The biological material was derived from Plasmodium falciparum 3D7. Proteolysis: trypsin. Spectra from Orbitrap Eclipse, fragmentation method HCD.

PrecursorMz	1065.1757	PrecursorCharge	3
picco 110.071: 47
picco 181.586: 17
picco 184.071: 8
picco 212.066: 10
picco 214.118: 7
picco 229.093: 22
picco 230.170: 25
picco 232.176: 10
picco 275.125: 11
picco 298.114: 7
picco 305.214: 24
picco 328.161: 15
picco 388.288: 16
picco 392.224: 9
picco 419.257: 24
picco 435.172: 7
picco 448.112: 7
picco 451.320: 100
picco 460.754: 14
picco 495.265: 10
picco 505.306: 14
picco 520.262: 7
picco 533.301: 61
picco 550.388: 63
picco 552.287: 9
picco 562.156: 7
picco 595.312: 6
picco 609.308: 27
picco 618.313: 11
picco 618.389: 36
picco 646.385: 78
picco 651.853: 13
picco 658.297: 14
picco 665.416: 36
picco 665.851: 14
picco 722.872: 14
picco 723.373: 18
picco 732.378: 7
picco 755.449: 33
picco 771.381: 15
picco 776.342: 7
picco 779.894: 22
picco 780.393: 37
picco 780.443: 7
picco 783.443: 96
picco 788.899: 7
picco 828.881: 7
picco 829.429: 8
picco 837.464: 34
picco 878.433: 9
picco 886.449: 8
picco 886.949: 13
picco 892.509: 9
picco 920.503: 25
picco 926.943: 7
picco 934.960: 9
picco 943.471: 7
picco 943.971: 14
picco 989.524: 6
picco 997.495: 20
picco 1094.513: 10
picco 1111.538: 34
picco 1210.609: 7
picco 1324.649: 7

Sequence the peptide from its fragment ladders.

With m/z 1065.1757 and charge 3+, the precursor has a neutral mass of 3192.505 Da.

Series: y; read from: C-terminus; start: water plus a proton (19.018):
y1 451.320: +432.302 = K(+304.21)
y2 550.388: +99.068 = V
y3 665.416: +115.028 = D
y4 780.443: +115.027 = D
y5 837.464: +57.021 = G
y6 997.495: +160.031 = C(+57.02)
y7 1111.538: +114.043 = N
y8 1210.609: +99.071 = V
y9 1324.649: +114.040 = N
MH+ minus the last y ion: 1868.86 = a gap, not read here

b series, N-terminal residue first, counted from a proton (1.007):
b1 419.257: +418.250 = N with the terminal +304.21
b2 533.301: +114.044 = N
b3 646.385: +113.084 = L/I
b4 783.443: +137.058 = H
b5 920.503: +137.060 = H

Given the precursor mass, the b ion at 920.503 and the y ion at 1324.649 break bonds that are 949.37 apart: a gap, not read here

These singly charged ions give only part of the sequence: (+304.21)-NNLHH[949.37]NVNC(+57.02)GDDVK(+304.21). Each L may be isoleucine.

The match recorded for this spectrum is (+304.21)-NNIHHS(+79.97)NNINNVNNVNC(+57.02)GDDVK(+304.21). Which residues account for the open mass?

S(+79.97)NNINNVN accounts for the 949.37 gap (calc. 949.365).
Calculated mass 3192.502 Da; observed 3192.505 Da.

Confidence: almost certain, 99%
Assignments: 451.320 [y(1)+]; 550.388 [y(2)+]; 665.416 [y(3)+]; 780.443 [y(4)+]; 837.464 [y(5)+]; 997.495 [y(6)+]; 1111.538 [y(7)+]; 1210.609 [y(8)+]; 1324.649 [y(9)+]; 419.257 [b(1)+]; 533.301 [b(2)+]; 646.385 [b(3)+]; 783.443 [b(4)+]; 392.224 [b(4)++]; 920.503 [b(5)+]; 460.754 [b(5)++]; 658.297 [b(8)++]; 828.881 [b(11)++]; 1094.513 [y(7)-NH3+]; 989.524 [b(6)-H3PO4+]; 495.265 [b(6)-H3PO4++]; 552.287 [b(7)-H3PO4++]; 609.308 [b(8)-H3PO4++]; 665.851 [b(9)-H3PO4++]; 722.872 [b(10)-H3PO4++]; 779.894 [b(11)-H3PO4++]; 829.429 [b(12)-H3PO4++]; 886.449 [b(13)-H3PO4++]; 943.471 [b(14)-H3PO4++]; 505.306 [a(2)+]; 618.389 [a(3)+]; 755.449 [a(4)+]; 892.509 [a(5)+]; 214.118 [int NV]; 229.093 [int NN]; 275.125 [int HH]; 328.161 [int NNV]; 448.112 [int C(+57.02)GDD]; 110.071 [immonium H]; 305.214 [cleaved tag]; 723.373 [b(10)-H3PO4++ M+1]; 780.393 [b(11)-H3PO4++ M+1]; 886.949 [b(13)-H3PO4++ M+1]; 943.971 [b(14)-H3PO4++ M+1]